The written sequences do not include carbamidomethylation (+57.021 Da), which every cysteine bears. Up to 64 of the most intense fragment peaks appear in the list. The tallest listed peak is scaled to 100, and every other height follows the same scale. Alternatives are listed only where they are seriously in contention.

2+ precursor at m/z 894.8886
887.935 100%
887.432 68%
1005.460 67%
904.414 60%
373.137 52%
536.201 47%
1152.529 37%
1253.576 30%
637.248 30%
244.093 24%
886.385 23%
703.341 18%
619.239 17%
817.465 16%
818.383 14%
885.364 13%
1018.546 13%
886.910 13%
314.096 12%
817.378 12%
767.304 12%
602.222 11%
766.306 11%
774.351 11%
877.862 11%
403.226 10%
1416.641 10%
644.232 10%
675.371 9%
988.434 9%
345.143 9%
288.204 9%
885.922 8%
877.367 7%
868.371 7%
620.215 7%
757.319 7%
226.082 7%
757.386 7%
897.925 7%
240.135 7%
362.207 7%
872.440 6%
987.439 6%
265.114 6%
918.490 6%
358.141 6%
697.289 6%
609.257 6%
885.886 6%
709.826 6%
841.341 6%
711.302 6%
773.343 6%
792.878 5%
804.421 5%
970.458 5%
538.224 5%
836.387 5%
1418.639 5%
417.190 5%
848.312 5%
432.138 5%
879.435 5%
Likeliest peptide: NEEYTFTSNNADDIR (99%)
Mods: none
Precursor error: +1.6 ppm
Explained intensity: 50%
Precursor neutral mass: 1787.763 Da
Residues whose order the peaks leave open: N1-E2, N10-D12, I14-R15
Ion assignments:
y2 288.204
y3 403.226
y6 703.341
y7 817.378
y8 904.414
y9 1005.460
y10 1152.529
y11 1253.576
y12 1416.641
y13++ 773.343
b2 244.093
b3 373.137
b4 536.201
b5 637.248
b7 885.364
y9-NH3 988.434
b2-H2O 226.082
b5-H2O 619.239
b5-NH3 620.215
b6-H2O 766.306
a3 345.143
precursor-H2O++ 885.886

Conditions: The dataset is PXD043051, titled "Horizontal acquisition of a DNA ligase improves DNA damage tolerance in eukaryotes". Sample species: Adineta vaga. Protease for the digest: trypsin. Note that the instrument was timsTOF Pro.